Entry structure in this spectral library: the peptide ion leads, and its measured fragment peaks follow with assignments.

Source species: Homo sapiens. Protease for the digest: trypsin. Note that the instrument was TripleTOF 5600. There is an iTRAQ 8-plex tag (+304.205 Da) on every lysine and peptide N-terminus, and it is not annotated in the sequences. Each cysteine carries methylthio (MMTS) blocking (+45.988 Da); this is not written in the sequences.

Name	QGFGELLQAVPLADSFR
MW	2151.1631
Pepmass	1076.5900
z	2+
M/Z, Int., assignment
143.104, 4, 
145.109, 4, 
161.112, 4, 
163.113, 4, 
168.058, 4, 
175.122, 8, y1
207.112, 4, 
221.190, 4, 
241.031, 4, 
282.139, 4, 
322.180, 4, y2
391.190, 4, 
409.229, 19, 
433.269, 15, b1
451.318, 4, 
462.299, 4, a2
490.290, 6, b2
637.337, 4, 
694.394, 4, b4
788.381, 4, y7-NH3
805.411, 17, y7
806.399, 9, b5-NH3
823.394, 4, 
824.471, 6, 
846.008, 5, 
936.498, 4, b6
975.504, 4, y9
976.933, 4, 
1049.574, 8, b7
1068.112, 4, 
1069.533, 4, 
1103.525, 5, 
1103.627, 4, 
1216.638, 4, y11
1248.687, 6, b9
1347.722, 3, 
1347.830, 4, 
1515.801, 13, y14
1546.776, 2, 
2152.188, 100, 
END
Assignment confidence: 0.99

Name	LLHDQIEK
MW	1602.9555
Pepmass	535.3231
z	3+
M/Z, Int., assignment
110.070, 76, H immonium
129.099, 10, 
136.078, 17, 
139.085, 11, 
141.097, 30, 
143.100, 40, 
145.103, 52, 
147.110, 29, 
153.107, 10, 
155.085, 8, 
157.096, 11, 
158.080, 23, 
159.100, 24, 
160.090, 24, 
161.110, 19, 
162.096, 8, 
163.111, 11, 
167.095, 8, 
175.117, 15, 
181.107, 9, 
187.127, 7, 
197.142, 8, 
201.181, 100, 
203.183, 26, 
205.191, 23, 
215.125, 9, 
219.192, 36, 
221.195, 11, 
223.198, 14, 
233.130, 10, 
235.093, 9, 
244.091, 13, 
253.093, 21, 
302.164, 7, 
303.194, 8, 
304.230, 18, 
305.209, 42, 
322.241, 7, 
323.219, 14, 
363.131, 7, 
366.175, 7, internal LHD
381.173, 7, 
388.241, 16, 
390.296, 15, a1
417.298, 7, 
418.292, 97, b1
420.233, 12, 
434.257, 11, 
440.286, 12, 
442.279, 15, 
451.320, 54, y1
491.281, 8, 
494.234, 8, internal LHDQ
501.279, 9, 
503.386, 11, a2
521.293, 8, 
531.377, 58, b2
562.348, 8, y2-H2O
580.356, 22, y2
668.446, 8, b3
693.452, 15, y3
783.458, 28, 
783.461, 15, b4
911.534, 17, b5
END
Assignment confidence: 0.99

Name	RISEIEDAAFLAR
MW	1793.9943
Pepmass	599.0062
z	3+
M/Z, Int., assignment
110.071, 48, 
143.104, 35, 
145.104, 44, 
153.110, 22, 
158.091, 30, y1-NH3
159.104, 22, 
175.119, 94, y1
187.072, 22, 
201.184, 65, 
203.184, 26, 
219.196, 25, 
229.097, 26, 
233.168, 22, 
246.152, 41, y2
359.238, 26, y3
371.158, 26, 
381.740, 26, 
395.743, 52, b4^2+
418.302, 22, 
438.284, 26, 
440.286, 30, 
444.285, 62, 
451.317, 30, 
461.298, 28, 
516.804, 39, b6^2+
574.319, 100, b7^2+
577.351, 39, y5
609.831, 52, b8^2+
645.373, 22, 
648.390, 39, y6
705.444, 13, 
731.431, 13, 
763.373, 14, 
763.422, 18, y7
773.428, 26, 
773.477, 13, 
790.469, 48, b4
818.955, 13, 
824.967, 13, 
892.496, 22, 
916.630, 13, 
944.633, 13, 
957.528, 9, 
975.580, 9, 
1001.512, 9, 
1002.565, 13, 
1004.654, 10, 
1110.690, 13, 
1117.592, 4, 
1117.654, 4, 
1134.590, 4, y10
1134.643, 2, 
1147.623, 13, b7
1221.538, 9, 
1221.627, 4, y11
1261.647, 4, 
1261.712, 13, 
1408.708, 4, 
1408.778, 13, 
1569.836, 5, 
END
Assignment confidence: 0.99

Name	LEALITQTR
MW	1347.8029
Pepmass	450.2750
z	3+
M/Z, Int., assignment
141.094, 11, 
143.105, 12, 
145.104, 19, 
147.109, 17, 
157.135, 10, 
161.111, 10, 
175.117, 33, y1
195.081, 12, 
199.179, 12, 
200.176, 12, 
203.187, 17, 
215.138, 19, internal IT
219.191, 12, 
230.114, 10, internal TQ
245.076, 8, 
259.146, 21, 
305.211, 22, cleaved tag
305.217, 33, 
309.699, 8, 
319.231, 12, 
390.291, 10, 
404.224, 12, y3
417.296, 8, 
418.297, 89, b1
440.280, 15, 
460.290, 16, 
461.241, 10, 
488.259, 10, 
505.276, 100, y4
519.354, 8, a2
531.393, 10, 
547.341, 57, b2
573.355, 8, 
590.380, 8, a3
617.375, 10, 
618.371, 100, b3
646.422, 6, 
660.427, 10, 
731.398, 4, 
731.455, 24, b4
757.487, 4, 
776.502, 4, 
789.470, 15, 
877.498, 27, 
877.562, 4, 
1026.603, 2, 
1100.568, 2, 
1133.651, 2, 
END
Assignment confidence: 0.99

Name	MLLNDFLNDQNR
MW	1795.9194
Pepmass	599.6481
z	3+
M/Z, Int., assignment
141.096, 25, 
143.103, 17, 
147.109, 22, 
175.117, 11, y1
201.192, 23, 
205.189, 12, 
219.194, 12, 
272.137, 11, y2-NH3
304.228, 11, 
305.210, 24, cleaved tag
326.137, 8, 
377.143, 9, internal NDF
400.202, 14, 
408.254, 8, a1
417.224, 50, y3
419.249, 8, 
436.249, 100, b1
437.260, 28, 
451.315, 17, 
532.242, 12, y4
549.340, 66, b2
550.330, 9, 
562.343, 8, 
637.319, 5, 
646.295, 67, y5
654.326, 8, 
662.414, 18, b3
671.359, 7, 
705.390, 10, 
759.366, 28, y6
776.479, 14, 
784.432, 5, 
891.484, 24, b5
892.535, 3, 
894.537, 5, 
906.372, 3, 
906.423, 3, y7
907.468, 5, 
993.531, 3, 
993.589, 3, 
1021.396, 5, 
1022.527, 3, 
1022.576, 3, 
1299.654, 3, 
1534.739, 3, 
1547.582, 3, 
1573.096, 3, 
END
Assignment confidence: 0.99